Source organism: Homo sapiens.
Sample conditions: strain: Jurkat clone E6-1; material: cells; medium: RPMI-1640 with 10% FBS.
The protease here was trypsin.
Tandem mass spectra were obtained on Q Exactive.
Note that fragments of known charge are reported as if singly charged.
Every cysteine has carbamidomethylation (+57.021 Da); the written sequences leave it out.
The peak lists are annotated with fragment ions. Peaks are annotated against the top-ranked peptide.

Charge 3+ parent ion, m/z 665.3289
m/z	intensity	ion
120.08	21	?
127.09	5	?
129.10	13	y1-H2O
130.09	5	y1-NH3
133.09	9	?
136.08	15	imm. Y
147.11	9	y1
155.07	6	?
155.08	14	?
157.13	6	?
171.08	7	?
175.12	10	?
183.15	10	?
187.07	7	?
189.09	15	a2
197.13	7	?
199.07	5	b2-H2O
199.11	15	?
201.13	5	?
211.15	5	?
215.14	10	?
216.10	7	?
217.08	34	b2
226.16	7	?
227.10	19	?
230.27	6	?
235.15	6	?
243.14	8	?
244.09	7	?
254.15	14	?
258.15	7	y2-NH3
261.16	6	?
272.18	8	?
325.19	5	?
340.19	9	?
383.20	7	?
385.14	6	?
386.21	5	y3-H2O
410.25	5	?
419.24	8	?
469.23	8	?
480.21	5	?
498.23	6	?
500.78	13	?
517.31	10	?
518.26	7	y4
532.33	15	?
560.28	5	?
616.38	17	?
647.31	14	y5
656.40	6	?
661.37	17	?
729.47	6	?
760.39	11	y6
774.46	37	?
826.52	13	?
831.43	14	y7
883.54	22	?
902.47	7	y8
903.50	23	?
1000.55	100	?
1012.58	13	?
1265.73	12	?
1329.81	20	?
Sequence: DTSQYVVGELAALENEQK, very likely
Mods: none
Formula: C85H136N22O33
Monoisotopic mass: 1992.9640 Da
Error: +0.4 ppm
Matched intensity: 21%
Protein: EH domain-binding protein 1 (EHBP1, Q8NDI1)
Position in protein: 1069-1086
Protein's organism: Homo sapiens
Observed mass: 1992.965 Da
Order taken from the database: D1-T2, S3-L10, N15-Q17